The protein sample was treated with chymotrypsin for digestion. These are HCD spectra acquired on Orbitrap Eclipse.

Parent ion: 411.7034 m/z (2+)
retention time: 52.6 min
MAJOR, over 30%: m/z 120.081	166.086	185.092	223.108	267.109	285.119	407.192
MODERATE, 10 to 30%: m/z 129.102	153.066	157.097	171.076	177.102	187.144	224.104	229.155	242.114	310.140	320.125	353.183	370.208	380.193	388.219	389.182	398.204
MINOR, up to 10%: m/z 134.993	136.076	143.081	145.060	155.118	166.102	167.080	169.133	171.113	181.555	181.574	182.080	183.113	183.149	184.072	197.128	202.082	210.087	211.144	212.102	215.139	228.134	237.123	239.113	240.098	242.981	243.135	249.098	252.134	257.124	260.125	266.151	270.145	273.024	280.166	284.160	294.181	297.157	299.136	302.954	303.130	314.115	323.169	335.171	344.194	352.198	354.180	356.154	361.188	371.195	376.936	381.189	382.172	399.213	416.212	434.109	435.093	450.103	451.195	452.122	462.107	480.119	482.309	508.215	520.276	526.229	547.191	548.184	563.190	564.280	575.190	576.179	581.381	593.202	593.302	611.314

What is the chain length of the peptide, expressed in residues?
Residues: 9.

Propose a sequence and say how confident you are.
GGSTLPSGF [confident]

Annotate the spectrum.
120.081 F immonium, 166.086 y1+, 184.072 b3-H2O+, 202.082 b3+, 223.108 y2+, 224.104 internal-PSG-H2O, 242.114 internal-PSG, 285.119 b4-H2O+, 303.130 b4+, 310.140 y3+, 388.219 a5+, 389.182 y4-H2O+, 398.204 b5-H2O+, 407.192 y4+, 416.212 b5+, 520.276 y5+

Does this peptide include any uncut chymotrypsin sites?
The peptide contains none.

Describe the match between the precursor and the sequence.
The expected m/z is 411.7032, making the error +0.4 ppm.

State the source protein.
Myelin and lymphocyte protein (MAL, P21145), residues 8 to 16.